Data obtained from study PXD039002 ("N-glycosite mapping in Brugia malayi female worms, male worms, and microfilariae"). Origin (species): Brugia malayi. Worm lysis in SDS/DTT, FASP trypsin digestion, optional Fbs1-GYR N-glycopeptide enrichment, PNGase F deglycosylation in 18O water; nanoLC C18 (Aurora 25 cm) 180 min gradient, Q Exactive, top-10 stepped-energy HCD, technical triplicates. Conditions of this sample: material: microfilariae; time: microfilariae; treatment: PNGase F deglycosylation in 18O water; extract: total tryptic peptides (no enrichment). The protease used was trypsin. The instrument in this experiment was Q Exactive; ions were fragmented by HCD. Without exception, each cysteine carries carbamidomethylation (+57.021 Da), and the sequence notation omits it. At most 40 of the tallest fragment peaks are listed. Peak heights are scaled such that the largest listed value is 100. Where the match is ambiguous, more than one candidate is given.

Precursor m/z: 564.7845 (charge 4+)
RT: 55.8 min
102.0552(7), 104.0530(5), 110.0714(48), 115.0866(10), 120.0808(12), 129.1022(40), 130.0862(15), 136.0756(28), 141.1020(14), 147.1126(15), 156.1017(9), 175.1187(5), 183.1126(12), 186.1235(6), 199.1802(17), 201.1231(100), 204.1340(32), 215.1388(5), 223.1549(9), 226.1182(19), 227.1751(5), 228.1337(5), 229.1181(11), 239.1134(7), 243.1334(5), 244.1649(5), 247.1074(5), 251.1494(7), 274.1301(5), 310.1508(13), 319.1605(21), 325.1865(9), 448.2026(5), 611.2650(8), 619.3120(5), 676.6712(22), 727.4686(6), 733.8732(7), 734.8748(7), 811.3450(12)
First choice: DLATHINEKPQVVAEYEN[Deamidated]GK, 90%
Error: +0.8 ppm
From protein: BMA-MBF-1 (bma-mbf-1, A0A0H5SBF1)
Order taken from the database: D1-L2, A3-T4, H5-V13, A14-E15
Fragment annotation: E immonium = 102.06 | H immonium = 110.07 | y1-H2O = 129.10 | y1-NH3 = 130.09 | Y immonium = 136.08 | y1 = 147.11 | y2-H2O = 186.12 | a2 = 201.12 | y2 = 204.13 | internal-HI-CO = 223.15 | internal-PQ = 226.12 | internal-IN = 228.13 | b2 = 229.12 | internal-TH = 239.11 | internal-HI = 251.15 | internal-ATH = 310.15 | y3 = 319.16 | internal-PQV = 325.19 | y4 = 448.20 | y5 = 611.27 | y16^3 = 619.31 | y18^3 = 676.67 | y7 = 811.35